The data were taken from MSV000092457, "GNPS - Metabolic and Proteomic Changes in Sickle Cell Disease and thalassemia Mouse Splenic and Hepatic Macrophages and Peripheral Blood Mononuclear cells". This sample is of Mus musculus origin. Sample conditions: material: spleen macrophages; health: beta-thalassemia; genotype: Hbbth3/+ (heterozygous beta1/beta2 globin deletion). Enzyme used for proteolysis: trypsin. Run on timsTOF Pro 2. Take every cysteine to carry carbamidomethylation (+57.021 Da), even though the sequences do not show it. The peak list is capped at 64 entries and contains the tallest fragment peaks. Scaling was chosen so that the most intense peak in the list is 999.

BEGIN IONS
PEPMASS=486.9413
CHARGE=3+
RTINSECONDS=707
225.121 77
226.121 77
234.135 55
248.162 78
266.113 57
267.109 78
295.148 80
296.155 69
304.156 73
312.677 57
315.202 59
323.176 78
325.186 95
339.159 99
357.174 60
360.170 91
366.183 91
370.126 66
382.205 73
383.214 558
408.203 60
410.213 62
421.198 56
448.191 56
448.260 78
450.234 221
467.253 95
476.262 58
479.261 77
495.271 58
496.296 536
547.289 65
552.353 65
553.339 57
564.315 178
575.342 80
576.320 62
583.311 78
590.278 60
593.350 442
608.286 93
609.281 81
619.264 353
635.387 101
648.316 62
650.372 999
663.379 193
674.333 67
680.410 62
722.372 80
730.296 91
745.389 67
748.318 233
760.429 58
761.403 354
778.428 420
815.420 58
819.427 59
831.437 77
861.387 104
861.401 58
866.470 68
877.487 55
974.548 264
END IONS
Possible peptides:
#1 ELNKPVQGPLAHR: 0.99
Chemical formula: C64H107N21O18 | Monoisotopic mass: 1457.8103 Da | Share of listed intensity explained: 57% | Backbone bonds with an ion: 8 of 12 | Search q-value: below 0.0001 | From protein: von Willebrand factor A domain-containing protein 5A (Vwa5a, Q99KC8) | Position in protein: 594-606 | Order not fixed by the main ion series: E1-N3, A11-R13
Matched peaks: y6 at 650.372; y3 at 383.214; y4 at 496.296; y5 at 593.350; y7 at 778.428; y7-NH3 at 761.403; y9 at 974.548; b6-H2O at 663.379; b5-H2O at 564.315; b4-H2O at 467.253; int PVQ at 325.186; y3-NH3 at 366.183; y2-NH3 at 295.148; y9-NH3^2 at 479.261; b2-H2O at 225.121; int PVQG at 382.205; b8 at 866.470; y5-NH3 at 576.320; b3 at 357.174; y8 at 877.487; b4-H2O^2 at 234.135